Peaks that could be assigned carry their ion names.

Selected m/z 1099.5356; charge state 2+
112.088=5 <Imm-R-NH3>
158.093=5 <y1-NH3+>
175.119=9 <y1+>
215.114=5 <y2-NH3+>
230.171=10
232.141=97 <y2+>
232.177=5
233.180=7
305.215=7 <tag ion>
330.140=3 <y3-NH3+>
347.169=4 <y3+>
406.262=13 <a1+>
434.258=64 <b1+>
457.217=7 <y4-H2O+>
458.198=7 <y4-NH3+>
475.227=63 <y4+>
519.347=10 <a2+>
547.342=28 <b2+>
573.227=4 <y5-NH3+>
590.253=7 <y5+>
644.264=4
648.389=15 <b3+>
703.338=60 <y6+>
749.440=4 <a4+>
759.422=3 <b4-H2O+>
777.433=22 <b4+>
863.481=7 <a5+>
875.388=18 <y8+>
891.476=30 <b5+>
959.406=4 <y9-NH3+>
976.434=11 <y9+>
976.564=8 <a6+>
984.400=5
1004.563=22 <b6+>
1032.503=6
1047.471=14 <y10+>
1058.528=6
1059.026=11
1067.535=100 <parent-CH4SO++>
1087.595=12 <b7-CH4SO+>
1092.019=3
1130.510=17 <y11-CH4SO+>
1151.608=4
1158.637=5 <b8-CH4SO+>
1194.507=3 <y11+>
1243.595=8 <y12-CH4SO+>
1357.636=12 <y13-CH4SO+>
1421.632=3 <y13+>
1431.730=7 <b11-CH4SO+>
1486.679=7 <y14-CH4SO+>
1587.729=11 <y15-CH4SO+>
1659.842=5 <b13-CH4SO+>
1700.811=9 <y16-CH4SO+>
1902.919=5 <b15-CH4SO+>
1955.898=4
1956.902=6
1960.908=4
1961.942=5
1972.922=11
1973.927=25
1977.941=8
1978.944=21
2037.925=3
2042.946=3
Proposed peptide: [+304.2071]-EITENLM[+15.9949]ATGDLDQDGR [high, 99%]
PTMs: a TMTpro tag on the N-terminus and oxidation on M7 | Precursor error: +3.3 ppm | Intensity explained: 84% | Bond coverage: 15 of 16 | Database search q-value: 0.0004 | Protein match: Plastin-2 (LCP1, P13796) | Measured neutral mass: 2197.057 Da

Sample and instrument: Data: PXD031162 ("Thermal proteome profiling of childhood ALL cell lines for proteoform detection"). The material is from Homo sapiens. The sample: material: cells; health: childhood B cell precursor acute lymphoblastic leukemia; extract: soluble protein after heat treatment; fraction: 55. The enzyme used for digestion was trypsin. Note that the data were acquired on Q Exactive HF with HCD fragmentation.